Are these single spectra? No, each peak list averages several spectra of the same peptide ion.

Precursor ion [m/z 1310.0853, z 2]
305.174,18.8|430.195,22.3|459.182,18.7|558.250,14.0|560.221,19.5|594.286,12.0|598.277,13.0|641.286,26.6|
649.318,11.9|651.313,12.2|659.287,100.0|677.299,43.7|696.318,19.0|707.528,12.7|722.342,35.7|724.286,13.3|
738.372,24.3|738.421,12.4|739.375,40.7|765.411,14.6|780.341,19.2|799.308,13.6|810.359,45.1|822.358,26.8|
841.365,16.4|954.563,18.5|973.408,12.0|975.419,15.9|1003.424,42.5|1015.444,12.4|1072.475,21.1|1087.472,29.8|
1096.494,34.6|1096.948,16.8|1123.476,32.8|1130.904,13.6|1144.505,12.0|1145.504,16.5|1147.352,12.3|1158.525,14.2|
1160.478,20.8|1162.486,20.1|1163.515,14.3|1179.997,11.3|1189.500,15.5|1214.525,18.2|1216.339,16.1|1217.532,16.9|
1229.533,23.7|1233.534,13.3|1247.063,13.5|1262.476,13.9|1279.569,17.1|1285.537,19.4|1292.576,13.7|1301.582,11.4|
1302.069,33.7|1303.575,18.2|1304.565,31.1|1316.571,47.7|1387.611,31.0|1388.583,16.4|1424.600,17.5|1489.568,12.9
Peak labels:
- y3, 305.17
- y7, 696.32
- y9, 810.36
- y10, 973.41
- y11, 1087.47
- y12, 1158.53
- y13, 1229.53
- y14, 1316.57
- y15, 1387.61
- y17^2+, 780.34
- y23^2+, 1145.50
- b6, 677.30
- b8, 1003.42
- b12, 1303.58
- b4-18, 459.18
- b5-18, 560.22
- b6-18, 659.29
- b7-18, 822.36
- b11-18, 1214.53
- b12-18, 1285.54
- a8, 975.42
- prec-17^2+, 1301.58
- prec-17^2+ 13C, 1302.07
ID: EAEFTVYYGTAASAANYGGYGGNASK, probability 99%
Mods: none; Elemental formula: C116H163N29O41; Calculated mass: 2618.1561 Da; Matched intensity: 47%; Backbone bonds with an ion: 13 of 25; Residues the ladder does not order: E1-E3, F4-V6, T10-A11, Y20-N23, A24-K26

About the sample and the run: The sample analysed here came from Zea mays. Fragmentation | CID.